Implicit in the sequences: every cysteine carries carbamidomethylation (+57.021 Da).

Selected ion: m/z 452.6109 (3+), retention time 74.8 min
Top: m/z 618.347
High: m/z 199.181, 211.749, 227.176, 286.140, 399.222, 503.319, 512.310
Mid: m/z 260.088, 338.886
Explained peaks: 503.32 y5 | 618.35 y6 +D | 227.18 b2 +IL | 512.31 b5 +LGD | 199.18 a2 | 260.09 int DGS | 286.14 int LGD | 399.22 int LLGD
Suggested sequence: ILLGDILDGSLVK, probable
Formula: C62H110N14O19
Calculated mass: 1354.8072 Da
Precursor error: +2.7 ppm
Matched intensity: 84%
Bond coverage: 4 of 12
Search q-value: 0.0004
Source protein: Chaperone protein ClpB (clpB, Q57B27)
Position in protein: 833-845
Protein's organism: Brucella abortus

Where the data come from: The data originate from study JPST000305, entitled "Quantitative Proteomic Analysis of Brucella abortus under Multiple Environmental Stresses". The sample material stems from Brucella abortus. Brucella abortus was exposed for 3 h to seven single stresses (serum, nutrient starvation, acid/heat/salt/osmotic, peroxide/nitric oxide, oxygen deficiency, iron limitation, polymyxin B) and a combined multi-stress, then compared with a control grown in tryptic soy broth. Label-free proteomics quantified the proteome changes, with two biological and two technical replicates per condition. The sample: strain: 104-M; material: cells. The peptides come from proteins digested with trypsin. Acquisition instrument: Q Exactive.